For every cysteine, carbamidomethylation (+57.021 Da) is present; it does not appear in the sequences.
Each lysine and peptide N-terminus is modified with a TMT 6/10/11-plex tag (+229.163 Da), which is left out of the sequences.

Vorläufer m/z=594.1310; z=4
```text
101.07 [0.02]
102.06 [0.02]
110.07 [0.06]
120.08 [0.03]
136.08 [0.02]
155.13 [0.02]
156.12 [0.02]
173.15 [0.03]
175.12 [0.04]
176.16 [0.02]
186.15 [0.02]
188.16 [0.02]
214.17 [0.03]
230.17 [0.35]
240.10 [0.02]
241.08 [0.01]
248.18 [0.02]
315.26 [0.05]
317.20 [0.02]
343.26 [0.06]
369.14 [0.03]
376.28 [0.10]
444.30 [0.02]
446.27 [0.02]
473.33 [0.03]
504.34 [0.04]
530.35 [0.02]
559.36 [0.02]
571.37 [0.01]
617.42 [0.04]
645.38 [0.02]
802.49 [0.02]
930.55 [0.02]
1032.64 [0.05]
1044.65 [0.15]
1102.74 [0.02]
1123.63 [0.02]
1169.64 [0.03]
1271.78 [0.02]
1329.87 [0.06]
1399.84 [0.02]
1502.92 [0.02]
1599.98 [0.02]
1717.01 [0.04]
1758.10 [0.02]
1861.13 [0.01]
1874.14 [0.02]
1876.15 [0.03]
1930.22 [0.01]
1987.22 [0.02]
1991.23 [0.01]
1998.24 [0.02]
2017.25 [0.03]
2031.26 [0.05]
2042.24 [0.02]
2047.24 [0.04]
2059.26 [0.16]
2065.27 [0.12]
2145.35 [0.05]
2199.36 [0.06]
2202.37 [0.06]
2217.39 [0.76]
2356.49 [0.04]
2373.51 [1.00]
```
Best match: ITAKGDINQKLQK (prob. 99%)
Modified residues: only the fixed ones
Calculated mass: 2372.4927 Da
Matched intensity: 48%
Backbone bonds with an ion: 8 of 12
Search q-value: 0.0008
Source protein: Activating transcription factor 7-interacting protein 1 (ATF7IP, Q6VMQ6)
Species: Homo sapiens
Precursor neutral mass: 2372.495 Da
Residues whose order the peaks leave open: A3-D6, I7-N8
Explained peaks:
101.07 → imm(Q)
230.17 → intact tag
315.26 → a1
343.26 → b1
376.28 → y1
444.30 → b2
504.34 → y2
617.42 → y3
1044.65 → b6
1102.74 → y5
1271.78 → b8
1329.87 → y7
1399.84 → b9
1930.22 → y11
1998.24 → b12
2031.26 → y12
2373.51 → prec

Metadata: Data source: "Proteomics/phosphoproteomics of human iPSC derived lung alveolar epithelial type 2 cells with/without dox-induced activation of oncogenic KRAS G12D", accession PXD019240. The biological source of the sample is Homo sapiens. The sample: strain: iPSC line with NKX2-1 GFP and SFTPC tdTomato reporters; material: iPSC-derived alveolar epithelial type 2 cells; genotype: doxycycline-inducible KRAS G12D in AAVS1; extract: whole proteome; tmt mix: doxycycline vs vehicle. Protease: trypsin. These spectra were measured on Q Exactive HF-X. The software merged each recognised isotope cluster into one peak at charge 1.